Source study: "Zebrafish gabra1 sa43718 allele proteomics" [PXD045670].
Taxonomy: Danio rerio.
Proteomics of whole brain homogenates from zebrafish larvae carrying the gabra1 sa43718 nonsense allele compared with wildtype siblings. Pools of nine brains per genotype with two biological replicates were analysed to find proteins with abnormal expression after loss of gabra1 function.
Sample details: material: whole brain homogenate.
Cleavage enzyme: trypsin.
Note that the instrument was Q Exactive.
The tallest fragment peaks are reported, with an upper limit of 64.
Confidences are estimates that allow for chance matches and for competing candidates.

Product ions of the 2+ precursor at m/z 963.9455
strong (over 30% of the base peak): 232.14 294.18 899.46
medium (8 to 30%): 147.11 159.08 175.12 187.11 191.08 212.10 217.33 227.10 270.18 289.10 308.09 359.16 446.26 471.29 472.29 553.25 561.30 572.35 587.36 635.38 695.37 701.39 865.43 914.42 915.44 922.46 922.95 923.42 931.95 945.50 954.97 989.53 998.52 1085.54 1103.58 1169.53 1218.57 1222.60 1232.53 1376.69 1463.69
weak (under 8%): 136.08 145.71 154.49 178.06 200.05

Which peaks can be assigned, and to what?
147.11: y(1), 187.11: b(2), 294.18: y(2), 914.42: y(15)++, 931.95: precursor-CH4SO++, 998.52: y(8), 1085.54: y(9), 1222.60: y(10), 1232.53: b(11)

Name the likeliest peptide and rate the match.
{"VSQM[Oxidation]ENHSGFVC[Carbamidomethyl]QIFK": "near certain, 99%"}

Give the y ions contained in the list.
y1, y2, y8, y9, y10 and y15.

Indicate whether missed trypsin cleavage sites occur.
None.

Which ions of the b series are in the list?
b2 and b11.